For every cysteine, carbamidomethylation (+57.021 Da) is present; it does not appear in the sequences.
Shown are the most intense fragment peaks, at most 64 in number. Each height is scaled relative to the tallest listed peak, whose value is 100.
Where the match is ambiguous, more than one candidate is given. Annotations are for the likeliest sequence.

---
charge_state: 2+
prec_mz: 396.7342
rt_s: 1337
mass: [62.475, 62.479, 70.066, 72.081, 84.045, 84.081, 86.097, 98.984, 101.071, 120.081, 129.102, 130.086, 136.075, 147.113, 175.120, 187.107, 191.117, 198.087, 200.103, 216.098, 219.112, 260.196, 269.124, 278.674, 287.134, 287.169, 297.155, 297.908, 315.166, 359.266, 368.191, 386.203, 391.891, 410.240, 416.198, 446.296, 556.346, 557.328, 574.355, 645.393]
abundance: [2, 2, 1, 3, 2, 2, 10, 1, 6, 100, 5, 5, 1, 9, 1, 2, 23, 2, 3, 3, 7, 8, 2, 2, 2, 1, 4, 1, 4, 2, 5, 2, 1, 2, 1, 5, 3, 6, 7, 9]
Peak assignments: 72.08 [V immonium], 84.05 [Q-NH3 immonium], 84.08 [K-NH3 immonium], 86.10 [L/I immonium], 101.07 [Q immonium], 120.08 [F immonium], 129.10 [y1-H2O], 130.09 [y1-NH3], 147.11 [y1], 187.11 [int(SV)], 191.12 [a2], 198.09 [int(QS-H2O)], 200.10 [int(AQ)], 216.10 [int(QS)], 219.11 [b2], 260.20 [y2], 269.12 [int(AQS-H2O)], 278.67 [y5-H2O^2], 287.13 [int(AQS)], 297.16 [int(QSV-H2O)], 315.17 [int(QSV)], 359.27 [y3], 386.20 [int(AQSV)], 446.30 [y4], 556.35 [y5-H2O], 557.33 [y5-NH3], 574.36 [y5], 645.39 [y6]
Match: FAQSVIK [99%]
Modified residues: none; Molecular formula: C37H61N9O10; Mass error: -0.4 ppm; Matched intensity: 93%; Protein: malate dehydrogenase (ASPBRDRAFT_67945, A0A1L9UC22); Protein positions: 237-243; Species: Aspergillus brasiliensis; Order not shown by the fragments: none

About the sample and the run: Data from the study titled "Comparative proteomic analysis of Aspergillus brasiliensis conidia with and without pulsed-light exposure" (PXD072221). Source species: Aspergillus brasiliensis CBS 101740. Sample conditions: strain: CBS 101740; material: conidia; treatment: pulsed light; dose: 1.24 J/cm2. Digest: trypsin. Data were collected on Q Exactive HF.